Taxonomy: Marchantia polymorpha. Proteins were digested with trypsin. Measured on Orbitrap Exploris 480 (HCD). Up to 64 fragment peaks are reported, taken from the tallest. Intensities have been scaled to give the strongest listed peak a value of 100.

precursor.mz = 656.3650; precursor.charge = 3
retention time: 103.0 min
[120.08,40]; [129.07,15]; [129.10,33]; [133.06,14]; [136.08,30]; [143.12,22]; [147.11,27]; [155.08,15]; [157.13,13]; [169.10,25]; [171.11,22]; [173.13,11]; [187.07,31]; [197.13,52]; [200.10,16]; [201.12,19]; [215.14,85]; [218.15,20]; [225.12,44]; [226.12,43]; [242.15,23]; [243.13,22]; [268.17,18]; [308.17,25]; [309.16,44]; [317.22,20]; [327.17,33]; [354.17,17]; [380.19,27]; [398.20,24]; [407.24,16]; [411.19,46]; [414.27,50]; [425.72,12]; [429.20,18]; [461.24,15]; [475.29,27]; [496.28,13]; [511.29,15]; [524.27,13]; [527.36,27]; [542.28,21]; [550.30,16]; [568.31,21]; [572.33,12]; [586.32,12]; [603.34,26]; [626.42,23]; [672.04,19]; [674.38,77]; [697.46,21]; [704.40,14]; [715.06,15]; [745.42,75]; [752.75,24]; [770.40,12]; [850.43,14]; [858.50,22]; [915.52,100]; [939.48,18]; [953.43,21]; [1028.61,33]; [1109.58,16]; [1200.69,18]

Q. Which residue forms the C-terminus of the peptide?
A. Lysine, K.

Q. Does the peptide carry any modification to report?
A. No modifications to list.

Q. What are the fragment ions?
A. 147.11 -> y1 +K; 218.15 -> y2 +A; 317.22 -> y3 +V; 475.29 -> y5 +SA; 603.34 -> y6 +Q; 674.38 -> y7 +A; 745.42 -> y8 +A; 858.50 -> y9 +L; 915.52 -> y10 +G; 1028.61 -> y11 +L; 1200.69 -> y13 +TA; 243.13 -> b2 +EI; 429.20 -> b4 +EG; 542.28 -> b5 +L; 939.48 -> b9; 1109.58 -> b11 +LG; 129.10 -> y1-H2O; 201.12 -> y2-NH3; 586.32 -> y6-NH3; 704.40 -> y15-H2O++; 225.12 -> b2-H2O; 354.17 -> b3-H2O; 411.19 -> b4-H2O; 524.27 -> b5-H2O; 850.43 -> b8-H2O; 215.14 -> a2; 143.12 -> internal GL-CO; 171.11 -> internal GL; 187.07 -> internal EG; 200.10 -> internal AQ; 226.12 -> internal PQ; 242.15 -> internal ALG; 268.17 -> internal GLP; 309.16 -> internal PQT-H2O; 327.17 -> internal PQT; 398.20 -> internal PQTA; 511.29 -> internal PQTAL; 568.31 -> internal PQTALG

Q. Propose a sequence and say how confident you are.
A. EIEGLPQTALGLAAQSAVAK (99%)